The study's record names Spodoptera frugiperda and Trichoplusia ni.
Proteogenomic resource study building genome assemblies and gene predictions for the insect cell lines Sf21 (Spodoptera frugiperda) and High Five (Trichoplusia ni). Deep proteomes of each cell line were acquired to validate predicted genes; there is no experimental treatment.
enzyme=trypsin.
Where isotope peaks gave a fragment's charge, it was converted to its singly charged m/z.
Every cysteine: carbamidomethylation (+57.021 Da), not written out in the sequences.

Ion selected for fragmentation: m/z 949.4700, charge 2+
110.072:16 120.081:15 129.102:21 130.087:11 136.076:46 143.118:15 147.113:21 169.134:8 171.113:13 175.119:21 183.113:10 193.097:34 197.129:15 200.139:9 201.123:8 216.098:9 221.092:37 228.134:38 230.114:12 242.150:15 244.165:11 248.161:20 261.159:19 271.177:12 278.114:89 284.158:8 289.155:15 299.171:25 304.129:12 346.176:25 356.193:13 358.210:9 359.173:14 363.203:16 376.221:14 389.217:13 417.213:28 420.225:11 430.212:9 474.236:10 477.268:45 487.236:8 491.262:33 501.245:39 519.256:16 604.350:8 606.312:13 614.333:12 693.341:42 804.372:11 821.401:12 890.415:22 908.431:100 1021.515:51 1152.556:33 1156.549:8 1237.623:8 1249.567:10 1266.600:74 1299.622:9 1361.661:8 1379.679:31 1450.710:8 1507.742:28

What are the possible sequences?
GYGLGAINMISQSETQTK
Probability: 99%
Alternative assignments: none in contention

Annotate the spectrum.
908.431: y8+; 278.114: b3+; 1266.600: y11+; 1021.515: y9+; 136.076: immonium Y; 477.268: y4+; 693.341: y6+; 501.245: b6-H2O+; 228.134: int IN; 221.092: b2+; 193.097: a2+; 491.262: a6+; 1152.556: y10+; 1379.679: y12+; 1507.742: y14+; 299.171: int AIN; 890.415: y8-H2O+; 147.113: y1+; 129.102: y1-H2O+; 248.161: y2+; 519.256: b6+; 143.118: int GL-CO; 242.150: int LGA; 359.173: int INM; 376.221: y3+; 606.312: y5+; 356.193: int GAIN; 171.113: int GL; 821.401: y7+; 230.114: int TQ; 614.333: b7-H2O+; 130.087: y1-NH3+; 804.372: y7-NH3+; 183.113: int IS-H2O; 1249.567: y11-NH3+; 200.139: int IN-CO; 216.098: int SQ; 430.212: b5-H2O+; 358.210: y3-H2O+; 1361.661: y12-H2O+; 1450.710: y13+; 201.123: int IS